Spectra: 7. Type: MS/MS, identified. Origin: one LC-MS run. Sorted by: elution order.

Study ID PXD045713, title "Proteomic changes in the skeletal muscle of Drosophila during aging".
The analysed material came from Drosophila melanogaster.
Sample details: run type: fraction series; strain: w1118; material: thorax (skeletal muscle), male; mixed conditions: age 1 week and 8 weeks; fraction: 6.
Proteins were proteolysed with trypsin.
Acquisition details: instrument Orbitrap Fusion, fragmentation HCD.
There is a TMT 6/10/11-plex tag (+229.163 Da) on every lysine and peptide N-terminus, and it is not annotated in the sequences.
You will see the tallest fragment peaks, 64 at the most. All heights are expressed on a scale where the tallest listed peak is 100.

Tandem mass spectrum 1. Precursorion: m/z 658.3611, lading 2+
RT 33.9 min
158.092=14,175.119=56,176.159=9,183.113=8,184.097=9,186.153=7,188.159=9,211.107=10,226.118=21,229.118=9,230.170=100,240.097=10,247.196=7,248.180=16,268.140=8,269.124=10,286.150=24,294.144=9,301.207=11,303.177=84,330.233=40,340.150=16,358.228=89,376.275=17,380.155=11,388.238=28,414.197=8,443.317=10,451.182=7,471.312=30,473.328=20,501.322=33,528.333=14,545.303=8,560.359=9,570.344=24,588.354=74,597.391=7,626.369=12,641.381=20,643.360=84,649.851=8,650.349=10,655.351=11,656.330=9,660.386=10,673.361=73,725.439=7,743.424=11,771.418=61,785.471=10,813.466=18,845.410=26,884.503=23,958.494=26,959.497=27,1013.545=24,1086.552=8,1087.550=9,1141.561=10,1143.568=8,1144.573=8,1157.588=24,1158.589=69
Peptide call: QIGDQLEQR, 0.99
Modified residues: only the fixed ones; Bond coverage: 8 of 8; Taxon: Drosophila melanogaster
Peak annotations:
ion	m/z
y1-NH3	158.09
y1	175.12
tag ion	230.17
y2-NH3	286.15
y2	303.18
a1	330.23
b1	358.23
internal IGDQ	414.20
a2	443.32
b2	471.31
b3	528.33
y4	545.30
b4	643.36
precursor-NH3^2	649.85
precursor-NH3^2 isotope	650.35
y5-H2O	655.35
y5-NH3	656.33
y5	673.36
a5	743.42
b5	771.42
y7	845.41
b6	884.50
y8	958.49
y8 isotope	959.50
b7	1013.55

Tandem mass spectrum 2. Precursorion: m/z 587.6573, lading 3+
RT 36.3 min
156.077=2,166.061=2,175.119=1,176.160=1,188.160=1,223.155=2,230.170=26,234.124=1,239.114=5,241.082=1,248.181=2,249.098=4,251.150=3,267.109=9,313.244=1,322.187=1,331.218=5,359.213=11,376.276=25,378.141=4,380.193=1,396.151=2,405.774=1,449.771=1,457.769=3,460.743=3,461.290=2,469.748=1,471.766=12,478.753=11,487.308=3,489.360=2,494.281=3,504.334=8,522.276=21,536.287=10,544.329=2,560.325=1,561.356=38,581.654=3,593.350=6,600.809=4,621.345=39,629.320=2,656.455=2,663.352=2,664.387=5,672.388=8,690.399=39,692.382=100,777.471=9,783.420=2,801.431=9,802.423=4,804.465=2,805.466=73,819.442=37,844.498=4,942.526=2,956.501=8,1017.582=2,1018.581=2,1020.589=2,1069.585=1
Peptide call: EYVALHEEGQK, 0.99
Modified residues: only the fixed ones; Bond coverage: 10 of 10; Taxon: Drosophila melanogaster
Peak annotations:
ion	m/z
internal LH-CO	223.16
tag ion	230.17
internal HE-CO	239.11
internal HE-H2O	249.10
internal LH	251.15
internal HE	267.11
internal ALH	322.19
a1	331.22
b1	359.21
y1	376.28
internal HEE-H2O	378.14
internal LHE	380.19
internal HEE	396.15
y6-H2O^2	469.75
b6^2	471.77
y6^2	478.75
y2-NH3	487.31
a2	494.28
y2	504.33
b2	522.28
b7^2	536.29
y3-NH3	544.33
y3	561.36
precursor-H2O^3	581.65
a3	593.35
b8^2	600.81
b3	621.35
b9^2	629.32
a4	664.39
y4-H2O	672.39
y4	690.40
b4	692.38
a5	777.47
y5-H2O	801.43
b5	805.47
y5	819.44
b6	942.53
y6	956.50
y7	1069.59

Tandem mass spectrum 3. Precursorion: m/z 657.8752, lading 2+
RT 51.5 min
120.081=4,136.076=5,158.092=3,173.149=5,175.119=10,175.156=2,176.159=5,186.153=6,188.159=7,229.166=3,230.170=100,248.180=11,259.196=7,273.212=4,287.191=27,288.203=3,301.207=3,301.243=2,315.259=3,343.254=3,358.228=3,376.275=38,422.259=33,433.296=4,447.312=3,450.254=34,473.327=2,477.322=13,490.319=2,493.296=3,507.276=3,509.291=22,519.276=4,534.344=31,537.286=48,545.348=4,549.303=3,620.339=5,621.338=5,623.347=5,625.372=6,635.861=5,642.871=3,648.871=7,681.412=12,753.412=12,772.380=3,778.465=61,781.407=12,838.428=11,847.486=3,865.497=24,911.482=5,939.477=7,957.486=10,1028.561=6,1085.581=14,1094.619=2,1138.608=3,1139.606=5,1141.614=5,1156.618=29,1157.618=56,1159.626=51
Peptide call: GYSPFGTK, 0.99
Modified residues: only the fixed ones; Bond coverage: 7 of 7; Taxon: Drosophila melanogaster
Peak annotations:
ion	m/z
imm(F)	120.08
imm(Y)	136.08
tag ion	230.17
a1	259.20
b1	287.19
y1	376.28
a2	422.26
b2	450.25
y2	477.32
a3	509.29
b3-H2O	519.28
y3	534.34
b3	537.29
precursor-H2O^2	648.87
y4	681.41
a5	753.41
y5	778.47
b5	781.41
b6	838.43
y6-H2O	847.49
y6	865.50
a7	911.48
b7	939.48
y7	1028.56

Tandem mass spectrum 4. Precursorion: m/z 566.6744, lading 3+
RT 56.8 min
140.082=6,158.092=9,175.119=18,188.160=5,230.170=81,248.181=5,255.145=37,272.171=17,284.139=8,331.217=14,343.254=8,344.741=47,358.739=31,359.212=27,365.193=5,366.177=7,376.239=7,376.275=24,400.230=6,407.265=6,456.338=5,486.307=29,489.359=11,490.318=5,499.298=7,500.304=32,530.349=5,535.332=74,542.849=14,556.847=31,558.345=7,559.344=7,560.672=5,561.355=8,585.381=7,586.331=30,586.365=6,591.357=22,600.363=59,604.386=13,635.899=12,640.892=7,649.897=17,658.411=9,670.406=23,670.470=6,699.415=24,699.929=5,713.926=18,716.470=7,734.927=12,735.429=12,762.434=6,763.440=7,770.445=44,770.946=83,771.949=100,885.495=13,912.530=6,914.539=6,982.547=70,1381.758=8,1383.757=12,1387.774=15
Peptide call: EKPWLSVQPR, 0.99
Modified residues: only the fixed ones; Bond coverage: 9 of 9; Taxon: Drosophila melanogaster
Peak annotations:
ion	m/z
y1-NH3	158.09
y1	175.12
tag ion	230.17
y2-NH3	255.15
y2	272.17
internal PW	284.14
a1	331.22
b2^2	358.74
b1	359.21
y3	400.23
b3^2	407.27
y4	499.30
b4^2	500.30
b5^2	556.85
precursor-H2O^3	560.67
y5	586.33
b6-H2O^2	591.36
b6^2	600.36
b7-H2O^2	640.89
b7^2	649.90
y9^2	670.41
y6	699.42
b8^2	713.93
b2	716.47
y7	885.50
y8	982.55

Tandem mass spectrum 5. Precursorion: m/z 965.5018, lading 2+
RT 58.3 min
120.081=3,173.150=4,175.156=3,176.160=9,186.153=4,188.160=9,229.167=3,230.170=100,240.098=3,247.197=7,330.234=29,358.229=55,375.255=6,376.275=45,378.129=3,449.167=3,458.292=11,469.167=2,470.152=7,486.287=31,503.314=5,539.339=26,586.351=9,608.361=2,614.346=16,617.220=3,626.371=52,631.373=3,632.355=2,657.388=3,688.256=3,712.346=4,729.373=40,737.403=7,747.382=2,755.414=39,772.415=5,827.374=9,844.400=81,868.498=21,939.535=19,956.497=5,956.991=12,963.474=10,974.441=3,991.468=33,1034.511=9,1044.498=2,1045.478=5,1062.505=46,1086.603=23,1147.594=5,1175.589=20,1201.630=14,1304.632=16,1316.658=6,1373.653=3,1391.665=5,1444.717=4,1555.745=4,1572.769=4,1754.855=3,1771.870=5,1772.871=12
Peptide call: QQQDDFAIESYK, 0.99
Modified residues: only the fixed ones; Bond coverage: 11 of 11; Taxon: Drosophila melanogaster
Peak annotations:
ion	m/z
imm(F)	120.08
tag ion	230.17
a1	330.23
b1	358.23
y1	376.28
internal DDF	378.13
internal DDFA	449.17
a2	458.29
b2	486.29
y2	539.34
a3	586.35
y3-H2O	608.36
b3	614.35
y3	626.37
b4-NH3	712.35
b4	729.37
y4-H2O	737.40
y4	755.41
b5-NH3	827.37
b5	844.40
y5	868.50
y6	939.54
precursor-H2O^2	956.50
precursor-NH3^2	956.99
a6	963.47
b6-NH3	974.44
b6	991.47
a7	1034.51
b7-H2O	1044.50
b7-NH3	1045.48
b7	1062.51
y7	1086.60
a8	1147.59
b8	1175.59
y8	1201.63
b9	1304.63
y9	1316.66
b10-H2O	1373.65
b10	1391.67
y10	1444.72
y11-NH3	1555.75
y11	1572.77

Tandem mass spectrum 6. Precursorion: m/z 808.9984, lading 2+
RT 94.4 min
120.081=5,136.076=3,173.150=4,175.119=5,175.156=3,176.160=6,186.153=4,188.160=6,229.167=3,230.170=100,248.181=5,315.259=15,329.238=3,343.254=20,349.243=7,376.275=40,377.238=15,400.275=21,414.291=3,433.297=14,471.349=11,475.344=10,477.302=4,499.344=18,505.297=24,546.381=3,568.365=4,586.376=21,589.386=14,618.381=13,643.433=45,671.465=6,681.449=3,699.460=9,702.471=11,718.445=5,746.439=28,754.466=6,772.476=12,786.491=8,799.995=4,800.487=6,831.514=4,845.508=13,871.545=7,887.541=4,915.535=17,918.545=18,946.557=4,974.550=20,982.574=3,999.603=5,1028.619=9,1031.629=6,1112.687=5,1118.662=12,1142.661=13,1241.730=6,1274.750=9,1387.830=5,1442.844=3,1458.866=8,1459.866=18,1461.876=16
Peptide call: FQLQVEPLGK, 0.90
Modified residues: only the fixed ones; Bond coverage: 9 of 9; Taxon: Drosophila melanogaster
Peak annotations:
ion	m/z
imm(F)	120.08
tag ion	230.17
a1	349.24
y1	376.28
b1	377.24
y2	433.30
a2	477.30
b2	505.30
y3	546.38
b3	618.38
y4	643.43
a4	718.45
b4	746.44
y5-H2O	754.47
y5	772.48
b5	845.51
y6	871.55
a6	946.56
b6	974.55
y7-NH3	982.57
y7	999.60
y8	1112.69

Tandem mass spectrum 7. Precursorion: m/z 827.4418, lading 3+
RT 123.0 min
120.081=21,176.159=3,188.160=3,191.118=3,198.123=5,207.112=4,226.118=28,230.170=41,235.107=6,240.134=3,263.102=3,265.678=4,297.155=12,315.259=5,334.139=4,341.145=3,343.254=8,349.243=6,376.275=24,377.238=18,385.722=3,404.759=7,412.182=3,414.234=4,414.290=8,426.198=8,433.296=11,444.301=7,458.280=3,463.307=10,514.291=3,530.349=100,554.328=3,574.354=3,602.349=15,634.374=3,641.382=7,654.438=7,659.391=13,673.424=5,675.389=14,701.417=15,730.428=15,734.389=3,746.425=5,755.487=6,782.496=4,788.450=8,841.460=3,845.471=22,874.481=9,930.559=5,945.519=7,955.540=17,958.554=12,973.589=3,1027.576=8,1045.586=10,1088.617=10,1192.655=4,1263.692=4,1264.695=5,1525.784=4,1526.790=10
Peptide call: FPQVSGISFAFDPQAEPGK, 0.99
Modified residues: only the fixed ones; Bond coverage: 15 of 18; Taxon: Drosophila melanogaster
Peak annotations:
ion	m/z
imm(F)	120.08
internal PQ-CO	198.12
internal SF-CO	207.11
internal PQ	226.12
tag ion	230.17
internal SF	235.11
internal FD	263.10
y3^2	265.68
internal PQA	297.16
internal AFD	334.14
internal DPQ	341.15
a1	349.24
y1	376.28
b1	377.24
internal DPQA	412.18
internal PQAE	426.20
y2	433.30
y3	530.35
a3	574.35
b3	602.35
y4-H2O	641.38
y4	659.39
a4	673.42
b4	701.42
y5	730.43
b5	788.45
y6-NH3	841.46
b6	845.47
a7	930.56
y7	955.54
b7	958.55
b8-H2O	1027.58
b8	1045.59
b9	1192.66
b10	1263.69
b10 isotope	1264.70
b12	1525.78